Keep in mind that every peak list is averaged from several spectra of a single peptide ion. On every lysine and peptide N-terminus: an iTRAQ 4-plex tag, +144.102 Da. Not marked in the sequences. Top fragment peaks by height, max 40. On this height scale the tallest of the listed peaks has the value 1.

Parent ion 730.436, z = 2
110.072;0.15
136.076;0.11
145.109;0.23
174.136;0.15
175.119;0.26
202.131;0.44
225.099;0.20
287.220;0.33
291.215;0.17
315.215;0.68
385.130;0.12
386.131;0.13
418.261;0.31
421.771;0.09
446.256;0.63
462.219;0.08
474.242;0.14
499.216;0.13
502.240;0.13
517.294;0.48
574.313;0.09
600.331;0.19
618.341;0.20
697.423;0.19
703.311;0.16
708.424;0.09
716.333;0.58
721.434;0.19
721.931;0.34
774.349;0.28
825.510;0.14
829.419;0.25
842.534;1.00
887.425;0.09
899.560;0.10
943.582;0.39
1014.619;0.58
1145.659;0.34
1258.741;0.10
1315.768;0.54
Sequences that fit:
1. GLMATPAKLNR (confidence 99%)
Chemical formula: C58[13C]6H114N18[15N]2O16S
Monoisotopic mass: 1458.8584 Da
Intensity explained: 65%
Bond coverage: 6 of 10
Fragment ions:
110.072;0.15 "none"
136.076;0.11 "none"
145.109;0.23 "intact tag"
174.136;0.15 "a1"
175.119;0.26 "y1"
202.131;0.44 "b1"
225.099;0.20 "none"
287.220;0.33 "a2"
291.215;0.17 "none"
315.215;0.68 "b2"
385.130;0.12 "none"
386.131;0.13 "none"
418.261;0.31 "a3"
421.771;0.09 "y6(2+)"
446.256;0.63 "b3"
462.219;0.08 "none"
474.242;0.14 "none"
499.216;0.13 "none"
502.240;0.13 "none"
517.294;0.48 "b4"
574.313;0.09 "none"
600.331;0.19 "b5-18"
618.341;0.20 "b5"
697.423;0.19 "none"
703.311;0.16 "none"
708.424;0.09 "none"
716.333;0.58 "none"
721.434;0.19 "parent-18(2+)"
721.931;0.34 "parent-17(2+)"
774.349;0.28 "none"
825.510;0.14 "y6-17"
829.419;0.25 "none"
842.534;1.00 "y6"
887.425;0.09 "none"
899.560;0.10 "none"
943.582;0.39 "y7"
1014.619;0.58 "y8"
1145.659;0.34 "y9"
1258.741;0.10 "y10"
1315.768;0.54 "none"

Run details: The specimen is from Plasmodium falciparum. Frag. method: HCD.